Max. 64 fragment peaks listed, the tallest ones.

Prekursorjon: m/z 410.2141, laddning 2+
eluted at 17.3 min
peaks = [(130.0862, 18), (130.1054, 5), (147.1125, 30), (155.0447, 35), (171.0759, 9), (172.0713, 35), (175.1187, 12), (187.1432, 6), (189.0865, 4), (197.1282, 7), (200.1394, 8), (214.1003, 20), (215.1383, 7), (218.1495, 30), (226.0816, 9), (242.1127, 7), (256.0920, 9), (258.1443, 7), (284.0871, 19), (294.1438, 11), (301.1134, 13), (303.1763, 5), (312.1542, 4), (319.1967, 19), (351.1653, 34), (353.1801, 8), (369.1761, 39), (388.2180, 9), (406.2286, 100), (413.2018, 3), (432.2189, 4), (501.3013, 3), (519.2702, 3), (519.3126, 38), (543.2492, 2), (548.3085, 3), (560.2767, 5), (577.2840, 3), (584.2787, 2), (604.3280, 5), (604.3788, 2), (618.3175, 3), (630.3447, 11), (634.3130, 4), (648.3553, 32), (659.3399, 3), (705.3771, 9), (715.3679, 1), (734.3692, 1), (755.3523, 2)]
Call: GNEISTAK
Posterior probability: 99%
Mods: none
Share of listed intensity explained: 63%
Bonds covered: 6 of 7
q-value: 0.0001
Source protein: Structural maintenance of chromosomes flexible hinge domain-containing protein 1 (Smchd1, Q6P5D8)
Location: 359-366
Neutral mass: 818.414 Da
Order taken from the database: G1-N2
Peaks accounted for:
ion	m/z
y1-NH3	130.0862
y1	147.1125
b2-NH3	155.0447
internal ST-H2O	171.0759
b2	172.0713
internal ST	189.0865
y2-H2O	200.1394
y2	218.1495
b3-NH3	284.0871
b3	301.1134
y3	319.1967
y4-H2O	388.2180
y4	406.2286
y5-H2O	501.3013
y5	519.3126
y6-H2O	630.3447
y6	648.3553

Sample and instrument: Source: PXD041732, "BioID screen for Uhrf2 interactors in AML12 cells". The sample analysed here came from Mus musculus. Experimental condition: strain: AML12; material: hepatocyte cell line cells; genotype: doxycycline-inducible Uhrf2-BioID; treatment: doxycycline + MG-132; dose: doxycycline 10 ug/ml, MG-132 5 uM; medium: DMEM, 10% FBS, 1% penicillin/streptomycin, 50 uM biotin; extract: streptavidin pull-down of biotinylated proteins. Proteins were digested with trypsin. Acquired on Q Exactive HF.